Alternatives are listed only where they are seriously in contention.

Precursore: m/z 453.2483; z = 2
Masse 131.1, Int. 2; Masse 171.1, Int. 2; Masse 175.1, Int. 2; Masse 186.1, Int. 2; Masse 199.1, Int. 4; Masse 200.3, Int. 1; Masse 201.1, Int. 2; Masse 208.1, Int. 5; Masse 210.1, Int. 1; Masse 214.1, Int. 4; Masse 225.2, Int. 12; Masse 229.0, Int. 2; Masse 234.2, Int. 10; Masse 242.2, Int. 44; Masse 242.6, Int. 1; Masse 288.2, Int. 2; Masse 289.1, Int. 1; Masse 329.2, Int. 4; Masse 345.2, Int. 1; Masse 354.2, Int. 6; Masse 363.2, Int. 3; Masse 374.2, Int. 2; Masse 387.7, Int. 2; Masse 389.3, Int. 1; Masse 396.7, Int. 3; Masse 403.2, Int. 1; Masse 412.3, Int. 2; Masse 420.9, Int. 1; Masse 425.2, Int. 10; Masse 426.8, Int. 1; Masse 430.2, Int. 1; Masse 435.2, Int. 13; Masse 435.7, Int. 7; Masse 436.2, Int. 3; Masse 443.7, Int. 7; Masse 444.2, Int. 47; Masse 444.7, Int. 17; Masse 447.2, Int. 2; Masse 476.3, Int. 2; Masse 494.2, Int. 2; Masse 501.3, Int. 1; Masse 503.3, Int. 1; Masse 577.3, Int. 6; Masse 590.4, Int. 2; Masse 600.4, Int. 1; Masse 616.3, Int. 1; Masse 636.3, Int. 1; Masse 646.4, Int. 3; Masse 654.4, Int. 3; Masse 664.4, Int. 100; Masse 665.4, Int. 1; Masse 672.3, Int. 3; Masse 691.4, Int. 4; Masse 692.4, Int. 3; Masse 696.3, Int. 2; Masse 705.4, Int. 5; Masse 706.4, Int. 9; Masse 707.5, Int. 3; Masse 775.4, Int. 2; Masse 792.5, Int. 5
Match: LQSTIESK [0.99]
Precursor error: -5.0 ppm; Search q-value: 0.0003; Protein match: ABC transporter domain-containing protein (AB1Y20_015341, A0AB34K0K0); Organism: Prymnesium parvum; Observed mass: 904.482 Da
Assigned peaks:
* 214.1 = a2
* 225.2 = b2-NH3
* 234.2 = y2
* 242.2 = b2
* 329.2 = b3
* 363.2 = y3
* 396.7 = y7++
* 412.3 = b4-H2O
* 444.2 = p-H2O++
* 577.3 = y5
* 646.4 = y6-H2O
* 654.4 = b6-H2O
* 664.4 = y6
* 665.4 = y6 isotope
* 672.3 = b6
* 775.4 = y7-NH3
* 792.5 = y7

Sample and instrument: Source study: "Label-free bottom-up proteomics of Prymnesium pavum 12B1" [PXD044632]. The sample originates from Prymnesium parvum. Sample details: strain: 12B1; material: lyophilized cell pellet; extract: tryptic peptides (urea/SDS lysate). Enzymatic digestion was performed using trypsin. The instrument was Orbitrap Fusion, and the fragmentation method was CID. Fragment masses are of low resolution, good to about 0.5 m/z.